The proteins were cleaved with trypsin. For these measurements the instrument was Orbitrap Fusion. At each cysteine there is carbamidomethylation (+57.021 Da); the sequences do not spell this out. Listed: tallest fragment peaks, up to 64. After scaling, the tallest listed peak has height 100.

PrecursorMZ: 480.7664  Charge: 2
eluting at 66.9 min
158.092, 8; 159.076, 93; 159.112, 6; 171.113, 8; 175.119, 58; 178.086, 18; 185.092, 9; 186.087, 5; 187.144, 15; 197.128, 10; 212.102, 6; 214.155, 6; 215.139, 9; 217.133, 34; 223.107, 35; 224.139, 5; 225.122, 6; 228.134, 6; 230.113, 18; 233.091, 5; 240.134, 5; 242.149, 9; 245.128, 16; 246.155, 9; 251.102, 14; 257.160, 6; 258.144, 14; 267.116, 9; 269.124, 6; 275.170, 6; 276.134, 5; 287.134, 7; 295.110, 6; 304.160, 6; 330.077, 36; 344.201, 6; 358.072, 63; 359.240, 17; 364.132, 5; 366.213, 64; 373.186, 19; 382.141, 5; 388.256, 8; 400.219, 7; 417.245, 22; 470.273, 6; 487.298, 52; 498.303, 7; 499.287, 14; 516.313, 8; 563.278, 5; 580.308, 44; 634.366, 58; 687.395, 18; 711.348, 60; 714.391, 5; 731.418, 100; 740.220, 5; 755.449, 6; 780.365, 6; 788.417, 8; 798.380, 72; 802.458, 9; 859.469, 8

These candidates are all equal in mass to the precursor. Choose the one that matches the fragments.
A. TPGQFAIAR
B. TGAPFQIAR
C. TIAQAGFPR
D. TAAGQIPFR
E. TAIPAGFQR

B: TGAPFQIAR. A count of matched b and y ions gives 4 for A, 11 for B, 3 for C, 2 for D and 2 for E.

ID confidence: 0.99
Fragment assignments: y1 at 175.119; y2 at 246.155; y3 at 359.240; y4 at 487.298; y5 at 634.366; y6 at 731.418; y6 2+ at 366.213; y7 at 802.458; y8 at 859.469; b2 at 159.076; b3 at 230.113; y1-NH3 at 158.092; y4-NH3 at 470.273; y6-NH3 at 714.391; b3-H2O at 212.102; internal QI-CO at 214.155; internal PF-CO at 217.133; internal QI at 242.149; internal PF at 245.128; internal FQ at 276.134; internal PFQ at 373.186